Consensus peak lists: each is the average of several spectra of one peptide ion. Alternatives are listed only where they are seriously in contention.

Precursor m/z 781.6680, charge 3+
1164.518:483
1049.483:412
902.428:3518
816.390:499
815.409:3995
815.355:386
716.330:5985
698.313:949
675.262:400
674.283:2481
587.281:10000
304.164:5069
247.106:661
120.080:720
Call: EYEGNVEATGEDFSVEPADER
Match confidence: 0.90
Mods: none; Elemental formula: C98H143N25O42; Intensity explained: 96%; Order not shown by the fragments: E1-E11, P17-D19, E20-R21
Assigned peaks: 304.164 y2 +ER, 587.281 y5 +PAD, 716.330 y6 +E, 815.409 y7 +V, 902.428 y8 +S, 1049.483 y9 +F, 1164.518 y10 +D, 698.313 y6-H2O, 674.283 b6-H2O, 675.262 b6-NH3, 120.080 F immonium

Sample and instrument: This sample is of Zea mays origin. Fragmentation technique: CID.